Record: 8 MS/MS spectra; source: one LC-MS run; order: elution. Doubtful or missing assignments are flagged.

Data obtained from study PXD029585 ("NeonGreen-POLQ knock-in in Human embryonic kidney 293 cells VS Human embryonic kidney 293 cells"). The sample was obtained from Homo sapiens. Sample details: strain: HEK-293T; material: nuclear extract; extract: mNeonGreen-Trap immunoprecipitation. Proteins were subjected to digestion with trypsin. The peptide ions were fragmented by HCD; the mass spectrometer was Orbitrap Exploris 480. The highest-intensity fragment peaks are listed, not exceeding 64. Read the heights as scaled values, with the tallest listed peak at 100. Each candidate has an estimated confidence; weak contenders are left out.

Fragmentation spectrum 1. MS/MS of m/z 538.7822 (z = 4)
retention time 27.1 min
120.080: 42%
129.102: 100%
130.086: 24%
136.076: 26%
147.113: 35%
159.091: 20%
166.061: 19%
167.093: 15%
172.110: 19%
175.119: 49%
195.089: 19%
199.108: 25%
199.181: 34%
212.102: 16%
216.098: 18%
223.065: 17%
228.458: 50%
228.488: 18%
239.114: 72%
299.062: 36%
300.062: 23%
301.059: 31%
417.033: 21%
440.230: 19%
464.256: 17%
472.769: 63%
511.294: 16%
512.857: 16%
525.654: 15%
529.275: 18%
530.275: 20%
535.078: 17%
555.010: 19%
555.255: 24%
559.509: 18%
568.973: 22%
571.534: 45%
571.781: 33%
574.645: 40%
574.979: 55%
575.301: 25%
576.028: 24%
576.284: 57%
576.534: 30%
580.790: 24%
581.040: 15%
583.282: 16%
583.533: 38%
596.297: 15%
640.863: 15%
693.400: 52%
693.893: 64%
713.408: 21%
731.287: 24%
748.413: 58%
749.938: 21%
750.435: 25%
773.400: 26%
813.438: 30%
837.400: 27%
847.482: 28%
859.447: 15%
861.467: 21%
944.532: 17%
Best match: no confident match

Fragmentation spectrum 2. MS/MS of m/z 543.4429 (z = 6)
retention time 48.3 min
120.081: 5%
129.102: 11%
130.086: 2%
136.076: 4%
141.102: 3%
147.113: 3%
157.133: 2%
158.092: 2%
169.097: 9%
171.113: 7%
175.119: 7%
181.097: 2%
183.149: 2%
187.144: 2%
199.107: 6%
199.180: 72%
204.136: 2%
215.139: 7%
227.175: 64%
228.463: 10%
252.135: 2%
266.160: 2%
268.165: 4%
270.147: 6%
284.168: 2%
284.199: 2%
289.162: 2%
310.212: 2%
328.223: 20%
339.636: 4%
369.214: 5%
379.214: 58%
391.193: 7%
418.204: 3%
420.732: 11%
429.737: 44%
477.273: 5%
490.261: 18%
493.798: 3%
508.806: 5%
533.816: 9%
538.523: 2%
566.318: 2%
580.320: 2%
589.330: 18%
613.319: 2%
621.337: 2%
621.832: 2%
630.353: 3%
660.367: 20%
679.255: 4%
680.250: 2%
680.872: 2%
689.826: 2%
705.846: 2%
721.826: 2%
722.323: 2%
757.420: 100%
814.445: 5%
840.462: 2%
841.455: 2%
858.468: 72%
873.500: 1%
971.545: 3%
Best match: no confident match
Part of the spectrum fits: LITPAVVSER, charge 2, m/z 542.82; its peaks: 175.12 -> y1, 227.18 -> b2, 328.22 -> b3, 391.19 -> y3, 490.26 -> y4, 589.33 -> y5, 660.37 -> y6, 757.42 -> y7, 858.47 -> y8, 971.55 -> y9

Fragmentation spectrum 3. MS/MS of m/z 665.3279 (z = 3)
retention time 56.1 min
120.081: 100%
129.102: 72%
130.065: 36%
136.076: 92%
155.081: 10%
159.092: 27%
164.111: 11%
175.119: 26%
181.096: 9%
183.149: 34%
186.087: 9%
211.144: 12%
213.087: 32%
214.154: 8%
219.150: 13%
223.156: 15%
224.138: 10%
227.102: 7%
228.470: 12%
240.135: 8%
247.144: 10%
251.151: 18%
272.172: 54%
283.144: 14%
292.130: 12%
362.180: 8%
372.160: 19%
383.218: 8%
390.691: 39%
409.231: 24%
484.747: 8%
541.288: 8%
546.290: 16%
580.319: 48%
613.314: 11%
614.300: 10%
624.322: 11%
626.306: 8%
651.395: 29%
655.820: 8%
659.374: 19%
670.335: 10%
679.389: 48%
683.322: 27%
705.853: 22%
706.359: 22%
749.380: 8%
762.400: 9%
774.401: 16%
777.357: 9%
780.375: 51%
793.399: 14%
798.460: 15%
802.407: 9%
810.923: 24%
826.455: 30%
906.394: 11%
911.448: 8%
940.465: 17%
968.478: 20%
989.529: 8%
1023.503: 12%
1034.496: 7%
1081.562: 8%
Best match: unknown

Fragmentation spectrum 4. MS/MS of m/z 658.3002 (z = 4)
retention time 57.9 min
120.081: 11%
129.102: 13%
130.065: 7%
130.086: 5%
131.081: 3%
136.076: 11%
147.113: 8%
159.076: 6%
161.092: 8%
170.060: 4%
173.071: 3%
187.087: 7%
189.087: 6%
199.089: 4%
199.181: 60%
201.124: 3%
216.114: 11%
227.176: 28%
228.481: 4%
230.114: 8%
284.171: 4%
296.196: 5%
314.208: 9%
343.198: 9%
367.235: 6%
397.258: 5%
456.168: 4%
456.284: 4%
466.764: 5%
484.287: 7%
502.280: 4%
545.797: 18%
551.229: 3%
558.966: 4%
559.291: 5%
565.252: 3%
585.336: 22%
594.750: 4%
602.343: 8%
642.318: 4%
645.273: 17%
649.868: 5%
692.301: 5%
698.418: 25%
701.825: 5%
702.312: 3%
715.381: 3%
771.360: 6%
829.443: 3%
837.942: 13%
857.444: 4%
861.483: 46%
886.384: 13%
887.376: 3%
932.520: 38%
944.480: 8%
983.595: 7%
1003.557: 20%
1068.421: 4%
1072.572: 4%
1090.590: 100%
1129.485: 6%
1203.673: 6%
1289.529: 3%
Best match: none found
Part of the spectrum fits: LLSAAYITSHLK, charge 2, m/z 658.88; its peaks: 147.11 -> y1, 227.18 -> b2, 314.21 -> b3, 397.26 -> y3, 456.28 -> b5, 484.29 -> y4, 585.34 -> y5, 698.42 -> y6, 861.48 -> y7, 932.52 -> y8, 1003.56 -> y9, 1090.59 -> y10, 1203.67 -> y11

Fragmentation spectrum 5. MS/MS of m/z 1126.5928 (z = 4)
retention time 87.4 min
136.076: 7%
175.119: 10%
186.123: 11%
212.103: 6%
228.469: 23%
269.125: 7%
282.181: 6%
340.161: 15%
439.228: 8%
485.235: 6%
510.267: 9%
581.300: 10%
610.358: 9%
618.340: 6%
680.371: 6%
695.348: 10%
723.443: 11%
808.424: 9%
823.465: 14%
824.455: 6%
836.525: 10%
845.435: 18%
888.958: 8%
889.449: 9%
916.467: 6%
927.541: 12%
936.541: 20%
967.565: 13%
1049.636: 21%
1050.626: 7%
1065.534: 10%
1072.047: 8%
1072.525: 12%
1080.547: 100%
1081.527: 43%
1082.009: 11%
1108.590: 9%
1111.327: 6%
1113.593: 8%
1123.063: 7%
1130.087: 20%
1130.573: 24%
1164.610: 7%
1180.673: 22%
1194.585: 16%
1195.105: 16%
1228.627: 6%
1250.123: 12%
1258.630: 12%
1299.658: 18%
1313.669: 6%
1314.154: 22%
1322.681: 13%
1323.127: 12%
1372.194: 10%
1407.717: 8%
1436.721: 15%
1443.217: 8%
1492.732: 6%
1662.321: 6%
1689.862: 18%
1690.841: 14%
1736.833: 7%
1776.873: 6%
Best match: no reliable match

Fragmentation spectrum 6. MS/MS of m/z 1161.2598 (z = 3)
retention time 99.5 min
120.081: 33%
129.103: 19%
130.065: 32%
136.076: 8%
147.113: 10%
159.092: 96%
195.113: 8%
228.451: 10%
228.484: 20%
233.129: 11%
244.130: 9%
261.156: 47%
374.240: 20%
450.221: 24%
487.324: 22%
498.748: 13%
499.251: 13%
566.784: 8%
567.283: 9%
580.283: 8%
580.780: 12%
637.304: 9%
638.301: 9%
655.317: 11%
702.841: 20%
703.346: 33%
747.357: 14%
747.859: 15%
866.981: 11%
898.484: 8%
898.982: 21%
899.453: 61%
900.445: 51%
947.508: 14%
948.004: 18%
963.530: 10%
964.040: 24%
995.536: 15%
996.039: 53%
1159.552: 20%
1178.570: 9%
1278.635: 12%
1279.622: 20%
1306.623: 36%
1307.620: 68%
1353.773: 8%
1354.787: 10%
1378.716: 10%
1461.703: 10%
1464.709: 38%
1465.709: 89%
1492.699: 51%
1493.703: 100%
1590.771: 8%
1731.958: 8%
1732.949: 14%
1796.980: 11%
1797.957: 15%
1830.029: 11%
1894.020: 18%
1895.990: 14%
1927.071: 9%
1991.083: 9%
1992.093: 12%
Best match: unassigned

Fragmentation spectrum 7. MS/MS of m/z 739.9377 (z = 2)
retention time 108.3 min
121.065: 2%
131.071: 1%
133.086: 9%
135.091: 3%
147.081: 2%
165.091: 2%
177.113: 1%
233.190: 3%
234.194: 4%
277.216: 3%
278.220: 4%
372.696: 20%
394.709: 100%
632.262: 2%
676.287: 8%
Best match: no reliable match

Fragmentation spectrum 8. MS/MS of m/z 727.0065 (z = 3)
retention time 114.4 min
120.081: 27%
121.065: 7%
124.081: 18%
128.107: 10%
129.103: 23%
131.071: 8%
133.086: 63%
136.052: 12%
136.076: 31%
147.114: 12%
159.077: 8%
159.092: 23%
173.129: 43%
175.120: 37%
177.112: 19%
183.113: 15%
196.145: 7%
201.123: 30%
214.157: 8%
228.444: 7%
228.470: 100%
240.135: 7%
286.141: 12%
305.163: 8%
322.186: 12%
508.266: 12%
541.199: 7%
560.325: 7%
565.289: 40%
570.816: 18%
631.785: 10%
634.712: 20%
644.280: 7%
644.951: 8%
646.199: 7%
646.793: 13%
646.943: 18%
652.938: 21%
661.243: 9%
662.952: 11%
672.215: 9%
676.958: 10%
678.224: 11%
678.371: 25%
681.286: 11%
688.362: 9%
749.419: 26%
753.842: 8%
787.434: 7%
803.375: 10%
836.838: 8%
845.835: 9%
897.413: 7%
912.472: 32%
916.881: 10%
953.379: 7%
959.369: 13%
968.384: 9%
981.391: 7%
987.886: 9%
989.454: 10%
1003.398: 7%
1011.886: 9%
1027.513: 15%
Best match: unassigned